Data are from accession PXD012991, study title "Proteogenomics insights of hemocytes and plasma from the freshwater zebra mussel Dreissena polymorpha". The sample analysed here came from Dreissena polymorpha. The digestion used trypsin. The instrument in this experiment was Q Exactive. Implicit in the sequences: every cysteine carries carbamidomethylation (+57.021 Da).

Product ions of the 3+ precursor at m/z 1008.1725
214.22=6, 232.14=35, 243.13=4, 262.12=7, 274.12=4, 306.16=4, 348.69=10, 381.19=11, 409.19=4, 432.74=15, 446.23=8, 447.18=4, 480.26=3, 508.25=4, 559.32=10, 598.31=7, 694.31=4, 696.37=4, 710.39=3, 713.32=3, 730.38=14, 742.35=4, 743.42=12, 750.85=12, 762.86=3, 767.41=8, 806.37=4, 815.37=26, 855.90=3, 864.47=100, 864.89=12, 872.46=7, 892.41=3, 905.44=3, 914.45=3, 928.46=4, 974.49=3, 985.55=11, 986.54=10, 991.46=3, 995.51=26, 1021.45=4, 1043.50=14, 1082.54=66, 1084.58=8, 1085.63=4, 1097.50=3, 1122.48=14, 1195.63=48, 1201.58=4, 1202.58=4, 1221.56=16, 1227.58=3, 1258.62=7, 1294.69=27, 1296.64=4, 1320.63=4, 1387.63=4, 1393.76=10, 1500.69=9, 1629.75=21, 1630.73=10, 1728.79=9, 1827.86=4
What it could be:
- GFGFVTYRDPSCLEVVLSMPAHIVDGR (firm)
Mods: only the fixed ones
Species: Dreissena polymorpha
Precursor neutral mass: 3021.496 Da
Labelled peaks: y2 = 232.14, internal LE = 243.13, b3 = 262.12, internal CL = 274.12, internal PAH = 306.16, y6++ = 348.69, a4 = 381.19, b4 = 409.19, y8++ = 432.74, y4 = 446.23, a5 = 480.26, b5 = 508.25, y5 = 559.32, y11++ = 598.31, b12++ = 694.31, y6 = 696.37, b13-NH3++ = 742.35, b13++ = 750.85, y7 = 767.41, b14-H2O++ = 806.37, b14++ = 815.37, b15-H2O++ = 855.90, y8 = 864.47, b15++ = 864.89, b16-H2O++ = 905.44, b16++ = 914.45, b8 = 928.46, y9 = 995.51, b9 = 1043.50, y10 = 1082.54, y11 = 1195.63, b11 = 1227.58, y12 = 1294.69, b12 = 1387.63, y13 = 1393.76, b13 = 1500.69, b14 = 1629.75, b15 = 1728.79, b16 = 1827.86